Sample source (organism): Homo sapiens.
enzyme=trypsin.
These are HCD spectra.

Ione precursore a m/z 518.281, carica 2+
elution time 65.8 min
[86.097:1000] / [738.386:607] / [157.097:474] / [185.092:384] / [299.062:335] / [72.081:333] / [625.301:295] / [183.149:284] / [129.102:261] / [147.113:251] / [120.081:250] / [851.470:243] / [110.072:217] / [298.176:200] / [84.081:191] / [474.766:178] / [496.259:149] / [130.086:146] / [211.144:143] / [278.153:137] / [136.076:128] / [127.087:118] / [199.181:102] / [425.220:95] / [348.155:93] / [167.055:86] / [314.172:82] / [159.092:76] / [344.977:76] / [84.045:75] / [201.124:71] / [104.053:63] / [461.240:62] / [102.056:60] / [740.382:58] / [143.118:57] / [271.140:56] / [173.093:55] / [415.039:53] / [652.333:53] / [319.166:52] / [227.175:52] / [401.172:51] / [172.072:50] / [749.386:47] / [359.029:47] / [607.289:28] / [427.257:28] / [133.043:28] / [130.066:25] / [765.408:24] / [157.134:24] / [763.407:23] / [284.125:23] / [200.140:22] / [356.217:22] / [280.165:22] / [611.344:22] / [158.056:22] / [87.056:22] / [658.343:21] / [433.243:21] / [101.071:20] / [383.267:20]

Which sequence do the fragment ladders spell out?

Taking the precursor at m/z 518.281 with its charge of 2+, we get a neutral mass of 1034.547 Da.

Series: y; read from: C-terminus; start: water plus a proton (19.018):
y1 147.113: +128.095 = K
y2 278.153: +131.040 = M
y3 425.220: +147.067 = F
y4 496.259: +71.039 = A
y5 625.301: +129.042 = E
y6 738.386: +113.085 = L/I
y7 851.470: +113.084 = L/I
Remainder from the last y ion to MH+: 184.08 = possibly P + S

b series, N-terminal residue first, counted from a proton (1.007):
b2 185.092: +184.085 = possibly P + S
b3 298.176: +113.084 = L/I
b ion 611.344: +313.168 = unidentified residues
Last b -> MH+ - H2O (whole peptide): 406.20 = unidentified residues

What the steps support is [gap 184.085]LLEAFMK; they leave the rest open. Each L may be isoleucine.

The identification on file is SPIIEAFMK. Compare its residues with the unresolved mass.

- SP: calculated 184.085, observed 184.085
Peptide mass: 1034.547 Da (calculated).

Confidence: very high, 99%
Peak assignments: 84.05 [immonium E-H2O], 84.08 [immonium K-NH3], 86.10 [immonium L/I], 102.06 [immonium E], 104.05 [immonium M], 120.08 [immonium F], 129.10 [y1-H2O+], 130.09 [y1-NH3+], 147.11 [y1+], 157.10 [a2+], 183.15 [int PI-CO], 185.09 [b2+], 199.18 [int II-CO], 211.14 [int PI], 227.18 [int II], 278.15 [y2+], 280.17 [b3-H2O+], 298.18 [b3+], 314.17 [int IEA], 348.16 [int EAF], 356.22 [int IIE], 425.22 [y3+], 427.26 [int IIEA], 461.24 [int IEAF], 474.77 [y8++], 496.26 [y4+], 607.29 [y5-H2O+], 611.34 [b6+], 625.30 [y5+], 738.39 [y6+], 851.47 [y7+]